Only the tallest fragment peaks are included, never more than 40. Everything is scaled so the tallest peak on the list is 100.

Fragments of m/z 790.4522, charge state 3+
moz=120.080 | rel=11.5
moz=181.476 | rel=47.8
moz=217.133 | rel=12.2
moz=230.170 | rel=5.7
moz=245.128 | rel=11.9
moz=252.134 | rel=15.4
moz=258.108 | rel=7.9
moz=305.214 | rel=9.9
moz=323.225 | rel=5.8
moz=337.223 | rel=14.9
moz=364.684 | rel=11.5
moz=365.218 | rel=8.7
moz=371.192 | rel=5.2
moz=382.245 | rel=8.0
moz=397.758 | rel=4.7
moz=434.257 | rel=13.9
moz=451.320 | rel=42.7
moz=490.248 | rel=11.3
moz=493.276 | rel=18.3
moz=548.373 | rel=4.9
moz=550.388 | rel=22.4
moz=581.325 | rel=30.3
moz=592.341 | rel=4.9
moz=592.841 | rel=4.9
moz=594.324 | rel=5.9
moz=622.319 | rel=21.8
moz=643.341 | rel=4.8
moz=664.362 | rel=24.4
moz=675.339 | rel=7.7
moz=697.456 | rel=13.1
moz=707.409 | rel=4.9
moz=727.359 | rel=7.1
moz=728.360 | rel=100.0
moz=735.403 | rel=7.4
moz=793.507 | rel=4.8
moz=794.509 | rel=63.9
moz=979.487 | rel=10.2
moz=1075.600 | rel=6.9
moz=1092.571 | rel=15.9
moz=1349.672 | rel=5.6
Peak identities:
ion	m/z
y1 +K[TMTpro]	451.320
y2 +V	550.388
y3 +F	697.456
y4 +P	794.509
y4++	397.758
b1 +[TMTpro]-E	434.257
b2 +F	581.325
b3 +M[Oxidation]	728.360
b6 +PPG	979.487
b7 +L	1092.571
b9 +QE	1349.672
b3-CH4SO	664.362
internal PF-CO	217.133
internal PF	245.128
internal PPG	252.134
internal QE	258.108
internal PPGL	365.218
internal LQE	371.192
internal PPGLQ	493.276
internal PPGLQE	622.319
F immonium	120.080
intact tag	305.214
Call: [TMTpro]-EFM[Oxidation]PPGLQELIPFVK[TMTpro] (very strong)
Mods: a TMTpro tag on the N-terminus, oxidation on M3 and a TMTpro tag on K15
Elemental formula: C100[13C]14H179N19[15N]4O28S
Theoretical neutral mass: 2368.3362 Da
Mass error: -0.6 ppm
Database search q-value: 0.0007
Precursor neutral mass: 2368.335 Da
Order not fixed by the main ion series: P4-G6, Q8-E9

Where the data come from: Species listed for the study: Homo sapiens and Mus musculus. The sample: run type: fraction series; material: hippocampus; tmt channels: wild type and Crbn knockout mice (4 each); fraction: 7. Digested with trypsin. Run on Orbitrap Eclipse, fragmented with HCD.